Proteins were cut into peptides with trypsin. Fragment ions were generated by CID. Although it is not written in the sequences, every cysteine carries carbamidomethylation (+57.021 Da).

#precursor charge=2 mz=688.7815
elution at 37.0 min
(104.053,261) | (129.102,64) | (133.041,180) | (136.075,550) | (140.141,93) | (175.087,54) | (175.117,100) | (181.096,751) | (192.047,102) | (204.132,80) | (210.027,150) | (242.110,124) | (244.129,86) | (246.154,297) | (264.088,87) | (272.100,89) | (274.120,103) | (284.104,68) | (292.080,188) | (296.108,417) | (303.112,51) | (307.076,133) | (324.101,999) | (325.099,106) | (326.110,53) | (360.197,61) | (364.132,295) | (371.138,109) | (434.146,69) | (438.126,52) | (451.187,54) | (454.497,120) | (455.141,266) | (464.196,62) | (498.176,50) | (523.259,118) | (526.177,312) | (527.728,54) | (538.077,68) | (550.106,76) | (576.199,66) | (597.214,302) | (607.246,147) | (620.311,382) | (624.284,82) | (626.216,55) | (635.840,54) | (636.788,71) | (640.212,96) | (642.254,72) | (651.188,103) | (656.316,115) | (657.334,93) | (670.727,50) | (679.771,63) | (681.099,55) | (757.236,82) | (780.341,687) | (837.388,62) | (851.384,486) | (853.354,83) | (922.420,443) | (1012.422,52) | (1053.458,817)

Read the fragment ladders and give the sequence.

In neutral form, the 2+ precursor at m/z 688.7815 has a mass of 1375.548 Da.

The y series goes from the C-terminus, and its starting value is water plus a proton (19.018):
y1 175.117: +156.099 = R
y2 246.154: +71.037 = A
y3 360.197: +114.043 = N
y4 523.259: +163.062 = Y
y5 620.311: +97.052 = P
y6 780.341: +160.030 = C(+57.02)
y7 851.384: +71.043 = A
y8 922.420: +71.036 = A
y9 1053.458: +131.038 = M
Last y ion to whole peptide (MH+): 323.10 = a gap, perhaps C(+57.02) + Y

In the b series, reading runs from the N-terminus and begins at a proton (1.007):
b2 324.101: +323.094 = a gap, perhaps C(+57.02) + Y
b3 455.141: +131.040 = M
b4 526.177: +71.036 = A
b5 597.214: +71.037 = A
b6 757.236: +160.022 = C(+57.02)

Partial sequence: <gap 323.094>MAACPYNAR.

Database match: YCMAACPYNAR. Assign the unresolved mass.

The gap of 323.094 is YC(+57.02), calculated 323.094.
Peptide mass: 1375.547 Da (calculated).

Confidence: 99%
Peak identities: 175.117 = y1 | 246.154 = y2 | 360.197 = y3 | 523.259 = y4 | 620.311 = y5 | 780.341 = y6 | 851.384 = y7 | 922.420 = y8 | 1053.458 = y9 | 607.246 = y10^2 | 324.101 = b2 | 455.141 = b3 | 526.177 = b4 | 597.214 = b5 | 757.236 = b6 | 296.108 = a2 | 679.771 = parent-18^2 | 274.120 = internal-MAA | 303.112 = internal-AAC | 104.053 = imm. M | 133.041 = imm. C(cam) | 136.075 = imm. Y